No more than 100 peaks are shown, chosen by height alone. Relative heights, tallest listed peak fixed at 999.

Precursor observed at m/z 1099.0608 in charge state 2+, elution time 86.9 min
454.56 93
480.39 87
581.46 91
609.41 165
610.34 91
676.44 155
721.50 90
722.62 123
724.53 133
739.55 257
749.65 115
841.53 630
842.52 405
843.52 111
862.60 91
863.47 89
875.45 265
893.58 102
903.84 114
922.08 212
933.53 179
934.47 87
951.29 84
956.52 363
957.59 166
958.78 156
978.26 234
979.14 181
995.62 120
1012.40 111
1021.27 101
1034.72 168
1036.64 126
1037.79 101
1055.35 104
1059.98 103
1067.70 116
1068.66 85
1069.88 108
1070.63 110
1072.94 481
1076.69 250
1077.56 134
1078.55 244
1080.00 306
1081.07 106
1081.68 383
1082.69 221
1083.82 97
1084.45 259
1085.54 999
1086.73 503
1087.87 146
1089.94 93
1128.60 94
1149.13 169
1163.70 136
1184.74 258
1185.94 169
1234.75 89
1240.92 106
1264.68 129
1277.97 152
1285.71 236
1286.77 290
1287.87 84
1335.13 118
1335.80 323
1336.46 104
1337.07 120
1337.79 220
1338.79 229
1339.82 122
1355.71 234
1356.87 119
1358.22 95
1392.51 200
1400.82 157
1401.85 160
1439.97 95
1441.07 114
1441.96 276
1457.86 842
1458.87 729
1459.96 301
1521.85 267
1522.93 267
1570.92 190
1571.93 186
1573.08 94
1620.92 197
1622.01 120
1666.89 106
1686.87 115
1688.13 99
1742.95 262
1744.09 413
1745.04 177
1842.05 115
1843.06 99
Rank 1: QILVGDIGDTVEDPYTSFVK picked at isotope +1 [probable, 90%]
PTMs: none | Elemental formula: C99H154N22O34 | Theoretical neutral mass: 2195.0998 Da | Explained intensity: 43% | Bond coverage: 14 of 19 | Neutral mass: 2196.107 Da (M+1 peak) | Order taken from the database: G5-D6, P14-Y15, S17-K20
Peak labels: 480.39 = y4, 581.46 = y5, 609.41 = b6-17, 721.50 = b7-18, 739.55 = b7, 841.53 = y7, 842.52 = y7 iso1, 893.58 = b9-18, 956.52 = y8, 957.59 = y8 iso1, 978.26 = y18^2, 995.62 = b10-17, 1034.72 = y19^2, 1085.54 = y9, 1086.73 = y9 iso1, 1089.94 = precursor-18^2, 1184.74 = y10, 1185.94 = y10 iso1, 1285.71 = y11, 1337.79 = b13-18, 1355.71 = b13, 1356.87 = b13 iso1, 1400.82 = y12, 1401.85 = y12 iso1, 1457.86 = y13, 1458.87 = y13 iso1, 1570.92 = y14, 1571.93 = y14 iso1, 1742.95 = y16, 1842.05 = y17, 1843.06 = y17 iso1

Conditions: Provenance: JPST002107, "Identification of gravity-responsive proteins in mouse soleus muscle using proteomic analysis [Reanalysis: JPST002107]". Species of origin: Mus musculus. The protease here was trypsin. MS/MS on LTQ Orbitrap Elite, fragmentation by CID. Fragment masses are of low resolution, good to about 0.5 m/z.